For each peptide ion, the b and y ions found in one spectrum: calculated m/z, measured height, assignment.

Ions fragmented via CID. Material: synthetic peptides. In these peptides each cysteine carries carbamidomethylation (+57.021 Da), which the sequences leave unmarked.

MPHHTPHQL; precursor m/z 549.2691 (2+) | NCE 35
BEGIN PEAKS
1) 260.160 : 20 = y2
2) 366.693 : 40 = y6++
3) 397.219 : 30 = y3
4) 435.222 : 999 = y7++
5) 483.722 : 110 = b8++
6) 494.272 : 40 = y4
7) 503.218 : 10 = b4
8) 595.320 : 30 = y5
9) 604.266 : 20 = b5
10) 732.379 : 30 = y6
11) 838.378 : 10 = b7
END PEAKS

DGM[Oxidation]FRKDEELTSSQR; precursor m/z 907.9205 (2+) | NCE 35
BEGIN PEAKS
1) 691.373 : 91 = y6
2) 751.356 : 45 = b6
3) 820.416 : 182 = y7
4) 850.407 : 999 = y14++
5) 866.383 : 363 = b7
6) 949.458 : 363 = y8
7) 1064.485 : 91 = y9
8) 1192.580 : 45 = y10
END PEAKS

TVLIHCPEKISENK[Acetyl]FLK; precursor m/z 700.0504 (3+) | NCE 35
BEGIN PEAKS
1) 201.123 : 20 = b2
2) 314.207 : 70 = b3
3) 407.265 : 10 = y3
4) 411.221 : 10 = b7++
5) 427.292 : 20 = b4
6) 510.790 : 20 = y8++
7) 539.789 : 30 = b9++
8) 564.350 : 50 = b5
9) 574.837 : 40 = y9++
10) 577.371 : 20 = y4
11) 596.331 : 140 = b10++
12) 639.847 : 40 = b11++
13) 687.885 : 70 = y11++
14) 691.414 : 220 = y5
15) 724.381 : 30 = b6
16) 767.900 : 250 = y12++
17) 820.456 : 90 = y6
18) 821.434 : 30 = b7
19) 836.430 : 649 = y13++
20) 846.443 : 30 = b14++
21) 892.972 : 749 = y14++
22) 907.488 : 190 = y7
23) 919.977 : 20 = b15++
24) 949.514 : 999 = y15++
25) 950.476 : 220 = b8
26) 976.519 : 70 = b16++
27) 999.048 : 10 = y16++
28) 1020.572 : 80 = y8
29) 1078.571 : 30 = b9
30) 1374.763 : 20 = y11
END PEAKS

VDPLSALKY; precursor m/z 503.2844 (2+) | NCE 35
BEGIN PEAKS
1) 182.081 : 60 = y1
2) 215.103 : 110 = b2
3) 310.176 : 40 = y2
4) 396.237 : 999 = y7++
5) 412.747 : 40 = b8++
6) 423.260 : 20 = y3
7) 425.239 : 20 = b4
8) 453.750 : 20 = y8++
9) 494.297 : 30 = y4
10) 512.271 : 10 = b5
11) 581.329 : 70 = y5
12) 583.309 : 20 = b6
13) 694.413 : 20 = y6
14) 696.393 : 120 = b7
15) 791.466 : 380 = y7
16) 824.488 : 130 = b8
17) 906.493 : 10 = y8
END PEAKS

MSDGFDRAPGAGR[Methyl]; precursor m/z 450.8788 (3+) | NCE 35
BEGIN PEAKS
1) 189.135 : 20 = y1
2) 219.080 : 90 = b2
3) 236.137 : 70 = y5++
4) 317.193 : 10 = y3
5) 334.107 : 30 = b3
6) 349.706 : 40 = y7++
7) 374.215 : 30 = y4
8) 391.128 : 10 = b4
9) 405.166 : 10 = b7++
10) 407.220 : 130 = y8++
11) 440.685 : 150 = b8++
12) 471.267 : 100 = y5
13) 480.754 : 80 = y9++
14) 509.265 : 230 = y10++
15) 538.197 : 20 = b5
16) 553.240 : 10 = b11++
17) 566.778 : 999 = y11++
18) 610.294 : 559 = y12++
19) 880.362 : 20 = b8
END PEAKS

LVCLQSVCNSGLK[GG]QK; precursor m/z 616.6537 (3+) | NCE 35
BEGIN PEAKS
1) 213.160 : 90 = b2
2) 275.171 : 30 = y2
3) 344.211 : 10 = y5++
4) 373.190 : 110 = b3
5) 387.727 : 20 = y6++
6) 444.749 : 20 = y7++
7) 486.274 : 50 = b4
8) 517.309 : 90 = y3
9) 524.764 : 110 = y8++
10) 574.298 : 40 = y9++
11) 630.393 : 20 = y4
12) 681.843 : 180 = y11++
13) 687.415 : 80 = y5
14) 701.365 : 40 = b6
15) 738.385 : 420 = y12++
16) 774.447 : 50 = y6
17) 800.433 : 40 = b7
18) 818.401 : 999 = y13++
19) 851.424 : 20 = b14++
20) 867.935 : 50 = y14++
21) 888.490 : 50 = y7
22) 960.464 : 10 = b8
23) 1048.520 : 40 = y8
24) 1234.621 : 10 = y10
END PEAKS

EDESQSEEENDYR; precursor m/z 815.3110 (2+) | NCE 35
BEGIN PEAKS
1) 245.077 : 40 = b2
2) 338.182 : 380 = y2
3) 374.119 : 60 = b3
4) 413.172 : 50 = y6++
5) 453.209 : 170 = y3
6) 461.151 : 60 = b4
7) 521.210 : 120 = y8++
8) 567.252 : 340 = y4
9) 585.239 : 120 = y9++
10) 589.210 : 150 = b5
11) 628.755 : 190 = y10++
12) 676.242 : 160 = b6
13) 693.276 : 140 = y11++
14) 696.295 : 420 = y5
15) 805.285 : 80 = b7
16) 825.337 : 669 = y6
17) 934.327 : 70 = b8
18) 954.380 : 380 = y7
19) 1041.412 : 999 = y8
20) 1063.370 : 60 = b9
21) 1169.471 : 190 = y9
22) 1177.413 : 60 = b10
23) 1256.503 : 210 = y10
24) 1292.440 : 250 = b11
25) 1385.545 : 30 = y11
26) 1455.503 : 50 = b12
27) 1500.572 : 10 = y12
END PEAKS

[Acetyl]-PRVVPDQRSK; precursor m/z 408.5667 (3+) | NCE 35
BEGIN PEAKS
1) 234.145 : 80 = y2
2) 259.656 : 999 = y4++
3) 296.172 : 30 = b2
4) 365.696 : 310 = y6++
5) 390.246 : 80 = y3
6) 395.240 : 150 = b3
7) 464.764 : 10 = y8++
8) 494.309 : 300 = b4
9) 495.778 : 100 = b8++
10) 518.305 : 80 = y4
11) 539.294 : 60 = b9++
12) 633.331 : 50 = y5
13) 706.388 : 649 = b6
14) 730.384 : 100 = y6
END PEAKS